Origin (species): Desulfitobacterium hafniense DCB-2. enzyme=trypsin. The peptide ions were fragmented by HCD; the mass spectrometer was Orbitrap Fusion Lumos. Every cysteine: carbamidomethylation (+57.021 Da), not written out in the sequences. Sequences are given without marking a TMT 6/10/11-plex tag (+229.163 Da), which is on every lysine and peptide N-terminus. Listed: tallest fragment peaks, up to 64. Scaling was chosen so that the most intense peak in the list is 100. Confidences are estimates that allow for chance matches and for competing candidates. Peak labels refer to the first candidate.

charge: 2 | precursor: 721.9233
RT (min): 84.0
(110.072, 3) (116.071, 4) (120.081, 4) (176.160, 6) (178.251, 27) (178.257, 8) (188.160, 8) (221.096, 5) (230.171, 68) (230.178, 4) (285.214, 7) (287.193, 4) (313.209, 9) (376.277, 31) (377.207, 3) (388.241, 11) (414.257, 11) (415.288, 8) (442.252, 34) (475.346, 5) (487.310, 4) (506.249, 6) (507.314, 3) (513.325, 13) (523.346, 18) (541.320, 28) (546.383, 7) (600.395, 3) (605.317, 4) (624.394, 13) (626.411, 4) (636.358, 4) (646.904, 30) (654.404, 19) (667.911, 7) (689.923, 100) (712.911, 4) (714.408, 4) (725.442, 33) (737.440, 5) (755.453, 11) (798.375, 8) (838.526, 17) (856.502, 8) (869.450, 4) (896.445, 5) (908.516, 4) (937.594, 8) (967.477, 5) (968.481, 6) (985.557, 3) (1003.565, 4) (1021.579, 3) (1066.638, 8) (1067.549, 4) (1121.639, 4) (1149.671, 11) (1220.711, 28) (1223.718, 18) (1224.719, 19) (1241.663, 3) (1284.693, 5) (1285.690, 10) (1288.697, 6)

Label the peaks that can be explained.
376.277 [y1 +K], 523.346 [y2 +F], 624.394 [y3 +T], 725.442 [y4 +T], 838.526 [y5 +I], 937.594 [y6 +V], 1066.638 [y7 +E], 377.207 [b1 +M[Oxidation]], 506.249 [b2 +E], 605.317 [b3 +V], 442.252 [b2-CH4SO], 541.320 [b3-CH4SO], 654.404 [b4-CH4SO], 755.453 [b5-CH4SO], 856.502 [b6-CH4SO], 1003.565 [b7-CH4SO], 689.923 [precursor-CH4SO++], 712.911 [precursor-H2O++], 120.081 [immonium F], 230.171 [whole tag]

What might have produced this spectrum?
  M[Oxidation]EVITTFK - confident, 99%

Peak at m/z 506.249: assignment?
The peak at m/z 506.249 comes from b2, that is, the first 2 residues (ME), charge 1+.

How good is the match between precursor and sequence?
Compared with the calculated m/z (721.9201), the error amounts to +4.4 ppm.